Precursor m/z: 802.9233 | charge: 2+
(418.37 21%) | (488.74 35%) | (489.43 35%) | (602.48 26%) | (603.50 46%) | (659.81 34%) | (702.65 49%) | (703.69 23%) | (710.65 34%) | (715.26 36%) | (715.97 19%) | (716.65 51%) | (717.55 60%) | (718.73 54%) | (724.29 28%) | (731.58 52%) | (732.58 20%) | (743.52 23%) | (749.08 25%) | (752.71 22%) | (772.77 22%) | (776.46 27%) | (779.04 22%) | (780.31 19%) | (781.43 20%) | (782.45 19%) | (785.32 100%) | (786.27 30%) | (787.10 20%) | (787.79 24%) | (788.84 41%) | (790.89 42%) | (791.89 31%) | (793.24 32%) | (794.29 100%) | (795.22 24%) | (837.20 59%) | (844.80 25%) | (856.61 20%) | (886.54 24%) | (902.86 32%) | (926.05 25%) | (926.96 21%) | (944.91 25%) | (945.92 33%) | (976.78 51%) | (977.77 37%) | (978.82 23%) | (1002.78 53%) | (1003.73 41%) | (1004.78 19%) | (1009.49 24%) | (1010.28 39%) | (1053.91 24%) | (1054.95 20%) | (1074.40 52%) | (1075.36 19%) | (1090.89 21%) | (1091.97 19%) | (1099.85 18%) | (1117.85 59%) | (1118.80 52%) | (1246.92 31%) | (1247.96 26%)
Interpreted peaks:
| m/z | ion |
|---|---|
| 418.37 | y4 |
| 489.43 | y5 +A |
| 602.48 | y6 +L |
| 731.58 | y7 +E |
| 844.80 | y8 +L |
| 945.92 | y9 +T |
| 1002.78 | y10 +G |
| 1117.85 | y11 +D |
| 1246.92 | y12 +E |
| 724.29 | y14^2 +SL |
| 603.50 | b6 |
| 743.52 | b8-H2O |
| 856.61 | b9-H2O |
| 794.29 | parent-H2O^2 |
| 732.58 | y7 13C |
| 1118.80 | y11 13C |
| 1247.96 | y12 13C |
Top hit: ASSLEDGTLELALTGK
Estimated confidence: 99%
Mods: none; Molecular formula: C68H117N17O27; Theoretical neutral mass: 1603.8305 Da; Precursor error: +1.0 ppm; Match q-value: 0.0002; Source protein: Uncharacterized protein (SELMODRAFT_445079, D8SFE9); Organism: Selaginella moellendorffii; Neutral mass: 1603.832 Da; Order taken from the database: A1-S2, S3-L4, L13-K16

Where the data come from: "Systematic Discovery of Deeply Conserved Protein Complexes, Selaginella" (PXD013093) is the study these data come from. The sample was taken from Selaginella moellendorffii. Recorded for this sample: run type: fraction series; material: green tissue; extract: native protein extract, size exclusion chromatography; fraction: SEC fraction 04. Digestion of the proteins employed trypsin. Instrument used: Orbitrap Fusion Lumos. Fragment masses are of low resolution, good to about 0.5 m/z.